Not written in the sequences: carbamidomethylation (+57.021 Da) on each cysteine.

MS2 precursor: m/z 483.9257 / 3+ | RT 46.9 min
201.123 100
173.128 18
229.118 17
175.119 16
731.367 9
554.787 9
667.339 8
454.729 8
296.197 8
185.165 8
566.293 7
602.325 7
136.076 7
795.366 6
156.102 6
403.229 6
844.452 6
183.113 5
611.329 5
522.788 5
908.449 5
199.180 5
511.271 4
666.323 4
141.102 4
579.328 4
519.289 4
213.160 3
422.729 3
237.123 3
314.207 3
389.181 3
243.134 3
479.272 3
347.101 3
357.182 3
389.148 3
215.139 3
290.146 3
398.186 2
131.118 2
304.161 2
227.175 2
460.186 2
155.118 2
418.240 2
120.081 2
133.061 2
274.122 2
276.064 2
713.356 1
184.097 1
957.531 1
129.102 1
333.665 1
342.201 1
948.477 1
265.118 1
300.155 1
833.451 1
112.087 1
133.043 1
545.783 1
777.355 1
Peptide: DILSLLEM[Oxidation]TKDR, probability 99%
PTMs: oxidation on M8; Calculated monoisotopic mass: 1448.7545 Da; Precursor mass error: +0.5 ppm; Explained intensity: 68%; Taxon: Aliivibrio salmonicida; Precursor neutral mass: 1448.755 Da; Residues the ladder does not order: D1-I2
Assignments: imm. R-NH3 112.09, y(1) 175.12, internal IL-CO 199.18, a(2) 201.12, internal LE-CO 215.14, internal IL 227.18, b(2) 229.12, internal LE 243.13, y(2) 290.15, a(3) 314.21, y(5)(2+) 333.67, b(3) 342.20, y(6)-H2O(2+) 389.18, y(6)(2+) 398.19, y(3) 418.24, y(7)-CH4SO(2+) 422.73, y(7)(2+) 454.73, y(8)-CH4SO(2+) 479.27, y(8)(2+) 511.27, y(4) 519.29, y(9)-CH4SO(2+) 522.79, y(9)-H2O(2+) 545.78, y(9)(2+) 554.79, y(10)-CH4SO(2+) 579.33, y(10)-H2O(2+) 602.33, y(10)(2+) 611.33, y(5) 666.32, y(6)-CH4SO 731.37, y(6)-H2O 777.36, y(6) 795.37, y(7)-CH4SO 844.45, y(7) 908.45, y(8)-CH4SO 957.53

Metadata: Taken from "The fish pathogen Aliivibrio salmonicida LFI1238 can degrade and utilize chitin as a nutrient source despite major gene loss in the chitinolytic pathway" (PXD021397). This sample is of Aliivibrio salmonicida LFI1238 origin. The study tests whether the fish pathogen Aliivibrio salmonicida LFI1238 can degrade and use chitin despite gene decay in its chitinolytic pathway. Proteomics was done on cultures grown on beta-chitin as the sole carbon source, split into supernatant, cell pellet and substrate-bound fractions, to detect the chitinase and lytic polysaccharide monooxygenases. Conditions of this sample: strain: LFI1238; medium: minimal medium with 1% beta-chitin as sole carbon source; time: mid-exponential phase. Proteolysis: trypsin. The instrument in this experiment was Q Exactive; ions were fragmented by HCD.